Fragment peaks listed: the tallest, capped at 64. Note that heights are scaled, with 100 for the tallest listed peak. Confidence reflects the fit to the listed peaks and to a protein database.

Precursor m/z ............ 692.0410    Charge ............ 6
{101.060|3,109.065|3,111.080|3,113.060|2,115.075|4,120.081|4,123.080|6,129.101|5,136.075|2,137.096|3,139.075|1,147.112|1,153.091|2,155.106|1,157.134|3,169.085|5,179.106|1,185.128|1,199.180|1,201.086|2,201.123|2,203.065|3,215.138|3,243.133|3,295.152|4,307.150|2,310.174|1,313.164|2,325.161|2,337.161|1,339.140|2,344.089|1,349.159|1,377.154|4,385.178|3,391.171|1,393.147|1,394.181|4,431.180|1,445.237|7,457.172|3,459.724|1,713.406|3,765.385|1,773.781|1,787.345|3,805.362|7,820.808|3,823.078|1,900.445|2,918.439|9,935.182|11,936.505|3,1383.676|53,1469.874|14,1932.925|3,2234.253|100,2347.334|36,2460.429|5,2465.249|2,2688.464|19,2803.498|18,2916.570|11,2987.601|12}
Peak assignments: none made
First choice: no reliable match

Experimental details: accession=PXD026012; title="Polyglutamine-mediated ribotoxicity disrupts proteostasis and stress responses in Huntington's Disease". The study's record names Homo sapiens and Mus musculus. Sample details: method: HCD, Orbitrap MS/MS peak list (MaxQuant). Peptides were generated by digestion with trypsin. Processing: isotope clusters collapsed and converted to charge 1; other peaks left as measured.